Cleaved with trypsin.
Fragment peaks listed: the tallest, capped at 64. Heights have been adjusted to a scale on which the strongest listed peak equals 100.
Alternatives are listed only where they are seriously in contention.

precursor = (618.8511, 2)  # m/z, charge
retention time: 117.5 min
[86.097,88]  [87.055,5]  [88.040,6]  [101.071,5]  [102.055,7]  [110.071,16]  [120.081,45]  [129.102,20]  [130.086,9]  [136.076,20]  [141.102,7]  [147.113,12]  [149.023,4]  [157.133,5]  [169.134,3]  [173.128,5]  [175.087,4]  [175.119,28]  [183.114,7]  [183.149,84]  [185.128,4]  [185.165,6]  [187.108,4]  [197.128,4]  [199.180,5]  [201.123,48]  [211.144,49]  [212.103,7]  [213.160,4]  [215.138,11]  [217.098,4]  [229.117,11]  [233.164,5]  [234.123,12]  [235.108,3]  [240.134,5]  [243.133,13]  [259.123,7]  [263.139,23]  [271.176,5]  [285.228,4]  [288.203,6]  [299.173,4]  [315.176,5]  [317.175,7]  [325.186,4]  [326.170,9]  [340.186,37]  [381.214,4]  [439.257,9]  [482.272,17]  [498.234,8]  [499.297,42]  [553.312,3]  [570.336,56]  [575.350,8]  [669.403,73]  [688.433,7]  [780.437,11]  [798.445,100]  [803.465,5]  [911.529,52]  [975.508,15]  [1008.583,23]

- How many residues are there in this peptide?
  11 amino acid residues.

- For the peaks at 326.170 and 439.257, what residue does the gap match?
  With a residue mass of 113.084, leucine or isoleucine (L/I) matches the gap of 113.087.

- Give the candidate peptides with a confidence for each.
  {"DLPLEVAPNLR": 0.99}

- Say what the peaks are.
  [(175.119, "y1"), (288.203, "y2"), (499.297, "y4"), (570.336, "y5"), (669.403, "y6"), (798.445, "y7"), (911.529, "y8"), (1008.583, "y9"), (229.117, "b2"), (326.170, "b3"), (439.257, "b4"), (271.176, "y2-NH3"), (482.272, "y4-NH3"), (553.312, "y5-NH3"), (780.437, "y7-H2O"), (88.040, "a1"), (201.123, "a2"), (183.149, "internal LP-CO"), (211.144, "internal LP"), (212.103, "internal PN"), (215.138, "internal LE-CO"), (243.133, "internal LE"), (325.186, "internal PNL"), (340.186, "internal PLE"), (86.097, "imm L/I"), (87.055, "imm N"), (102.055, "imm E")]

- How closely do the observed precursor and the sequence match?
  Theoretical m/z 618.8510; mass error +0.2 ppm.

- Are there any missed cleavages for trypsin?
  No, none.